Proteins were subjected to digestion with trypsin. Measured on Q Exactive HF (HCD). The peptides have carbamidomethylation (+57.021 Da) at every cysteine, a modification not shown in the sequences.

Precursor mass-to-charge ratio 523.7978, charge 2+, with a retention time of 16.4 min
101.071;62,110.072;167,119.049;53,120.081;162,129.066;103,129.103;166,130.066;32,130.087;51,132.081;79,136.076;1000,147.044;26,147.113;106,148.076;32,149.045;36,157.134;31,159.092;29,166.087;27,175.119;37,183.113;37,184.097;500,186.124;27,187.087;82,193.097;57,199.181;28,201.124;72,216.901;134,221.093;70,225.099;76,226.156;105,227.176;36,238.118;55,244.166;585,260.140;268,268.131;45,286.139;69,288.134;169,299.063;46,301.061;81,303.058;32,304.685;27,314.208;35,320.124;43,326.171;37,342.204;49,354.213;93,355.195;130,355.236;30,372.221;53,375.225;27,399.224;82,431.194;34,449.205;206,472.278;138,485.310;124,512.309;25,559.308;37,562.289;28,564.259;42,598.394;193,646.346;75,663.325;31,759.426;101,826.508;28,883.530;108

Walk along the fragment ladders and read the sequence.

The uncharged mass of the precursor at m/z 523.7978 (2+) is 1045.581 Da.

y series, reading in from the C-terminus, initial value water plus a proton (19.018):
y1 147.113: +128.095 = K
y2 244.166: +97.053 = P
y3 372.221: +128.055 = Q
y4 485.310: +113.089 = L/I
y5 598.394: +113.084 = L/I
y? 826.508: +228.114 = possibly D + L/I, or E + V (order not shown)
y? 883.530: +57.022 = G
Step from the last y ion to MH+: 163.06 = Y

b series, read from the N-terminus, starting from a proton (1.007):
b2 221.093: +220.086 = possibly G + Y (order not shown)
b? 449.205: +228.112 = possibly D + L/I, or E + V, or M + P (order not shown)
b? 562.289: +113.084 = L/I

Putting the steps together: YG[228.112 Da]LLQPK. This is not a full sequence. L stands for leucine or isoleucine, which have the same mass.

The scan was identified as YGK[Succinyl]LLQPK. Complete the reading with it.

228.112 Da is K[Succinyl], whose residues add up to 228.111.
Its calculated mass is 1045.581 Da, and the precursor gives 1045.581.

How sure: probable, 90%
Matched peaks:
136.08 → imm(Y)
244.17 → y2
449.21 → b3
598.39 → y5
129.10 → y1-H2O
355.20 → y3-NH3
485.31 → y4
883.53 → y7
147.11 → y1
226.16 → y2-H2O
354.21 → y3-H2O
399.22 → internal GK[Succinyl]L
221.09 → b2
286.14 → internal GK[Succinyl]
101.07 → imm(Q)
193.10 → a2
372.22 → y3
130.09 → y1-NH3
342.20 → internal K[Succinyl]L
227.18 → internal LL
314.21 → internal K[Succinyl]L-CO
431.19 → b3-H2O
355.24 → internal LLQ
199.18 → internal LL-CO
562.29 → b4
826.51 → y6
512.31 → internal GK[Succinyl]LL